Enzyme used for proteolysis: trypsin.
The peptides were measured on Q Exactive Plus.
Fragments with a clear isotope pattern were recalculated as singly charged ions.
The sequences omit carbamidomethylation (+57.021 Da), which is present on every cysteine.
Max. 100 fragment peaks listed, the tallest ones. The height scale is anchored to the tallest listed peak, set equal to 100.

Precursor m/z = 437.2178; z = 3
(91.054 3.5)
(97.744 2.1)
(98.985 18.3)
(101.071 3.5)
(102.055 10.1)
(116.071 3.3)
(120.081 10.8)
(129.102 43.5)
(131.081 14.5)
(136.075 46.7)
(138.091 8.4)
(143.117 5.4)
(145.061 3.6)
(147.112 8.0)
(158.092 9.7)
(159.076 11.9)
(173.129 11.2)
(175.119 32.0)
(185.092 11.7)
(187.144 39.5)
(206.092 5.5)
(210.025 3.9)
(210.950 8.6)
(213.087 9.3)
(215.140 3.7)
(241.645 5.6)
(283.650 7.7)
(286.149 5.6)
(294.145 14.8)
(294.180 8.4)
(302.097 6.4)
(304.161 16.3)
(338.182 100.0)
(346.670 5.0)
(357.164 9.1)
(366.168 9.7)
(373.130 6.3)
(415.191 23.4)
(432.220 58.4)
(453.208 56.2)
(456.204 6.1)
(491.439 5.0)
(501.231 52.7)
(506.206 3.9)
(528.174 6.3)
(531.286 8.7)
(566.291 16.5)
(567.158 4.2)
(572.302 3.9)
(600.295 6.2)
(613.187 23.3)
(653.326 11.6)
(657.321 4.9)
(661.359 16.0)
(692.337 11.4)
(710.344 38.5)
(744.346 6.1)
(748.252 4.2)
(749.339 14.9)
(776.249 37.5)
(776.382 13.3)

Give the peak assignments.
175.119  y1 +R
338.182  y2 +Y
453.208  y3 +D
566.291  y4 +L
283.650  y4(2+)
653.326  y5 +S
710.344  y6 +G
501.231  b5
600.295  b6 +V
657.321  b7 +G
744.346  b8 +S
158.092  y1-NH3
692.337  y6-H2O
346.670  y6-H2O(2+)
572.302  a6
145.061  internal-GS
302.097  internal-N(+0.98)GE
102.055  E immonium
136.075  Y immonium

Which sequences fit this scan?
KAN(+0.98)GEVGSLDYR, 0.95

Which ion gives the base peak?
The signal at m/z 338.182 corresponds to y2, namely the last 2 residues (YR), charge 1+.

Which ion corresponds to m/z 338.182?
The peak at m/z 338.182 is assigned to y2, which represents the last 2 residues (YR), charge 1+.

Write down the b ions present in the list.
b5, b6, b7 and b8.

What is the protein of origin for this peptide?
Glutathione hydrolase proenzyme (SAMN05444388_11428, A0A1M5UKB5), residues 85 to 96.